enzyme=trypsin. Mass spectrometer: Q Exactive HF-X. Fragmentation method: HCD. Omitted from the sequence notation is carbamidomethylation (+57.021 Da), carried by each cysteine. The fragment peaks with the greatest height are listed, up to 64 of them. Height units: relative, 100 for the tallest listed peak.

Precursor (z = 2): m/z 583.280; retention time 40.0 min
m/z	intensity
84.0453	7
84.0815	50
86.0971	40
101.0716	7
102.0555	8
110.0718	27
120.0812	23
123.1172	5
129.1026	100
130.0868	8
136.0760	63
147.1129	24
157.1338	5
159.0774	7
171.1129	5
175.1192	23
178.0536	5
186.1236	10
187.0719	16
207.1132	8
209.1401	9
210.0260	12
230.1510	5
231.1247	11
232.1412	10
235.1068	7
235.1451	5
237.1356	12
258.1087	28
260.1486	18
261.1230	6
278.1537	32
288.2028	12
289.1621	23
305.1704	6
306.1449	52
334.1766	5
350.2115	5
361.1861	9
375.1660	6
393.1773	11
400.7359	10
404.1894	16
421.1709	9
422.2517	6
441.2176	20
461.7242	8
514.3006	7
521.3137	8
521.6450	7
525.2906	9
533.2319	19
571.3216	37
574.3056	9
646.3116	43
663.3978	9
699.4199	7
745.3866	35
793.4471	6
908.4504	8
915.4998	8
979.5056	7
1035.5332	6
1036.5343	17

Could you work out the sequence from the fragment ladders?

For precursor m/z 583.280 and charge 2+: neutral mass 1164.545 Da.

The y ladder begins at 19.018 (water plus a proton) and is read from the C-terminus:
y1 175.1192: +156.1014 = R
y2 232.1412: +57.0220 = G
y3 289.1621: +57.0209 = G
y4 404.1894: +115.0273 = perhaps D
y5 533.2319: +129.0425 = E
y6 646.3116: +113.0797 = L/I
y7 745.3866: +99.0750 = V
y8 908.4504: +163.0638 = Y
Remaining mass between the last y ion and MH+: 257.10 = a gap that fits A + W, or C(+57.02) + P, or E + Q (order open)

b series (read from the N-terminus; start 1.007, a proton):
b? 187.0719: +186.0646 = a gap that fits W, or A + D, or E + G (order open)
b? 258.1087: +71.0368 = A
b? 421.1709: +163.0622 = Y

Reading, N- to C-terminus: [186.0646 Da]AYVLE[115.0273 Da]GGR (unresolved stretches are given as masses). I and L are not distinguished.

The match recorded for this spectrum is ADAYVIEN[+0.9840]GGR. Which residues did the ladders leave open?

- AD: calculated 186.064, observed 186.0646
- N[+0.9840]: calculated 115.027, observed 115.0273
Whole peptide: calculated 1164.541 Da, measured 1164.545.

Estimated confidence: 99%
Peak annotations: y1 175.1192; y2 232.1412; y3 289.1621; y4 404.1894; y5 533.2319; y6 646.3116; y7 745.3866; y8 908.4504; b2 187.0719; b3 258.1087; b4 421.1709; a2 159.0774; a4 393.1773; internal AYV 334.1766; Imm-E-H2O 84.0453; Imm-L/I 86.0971; Imm-E 102.0555; Imm-Y 136.0760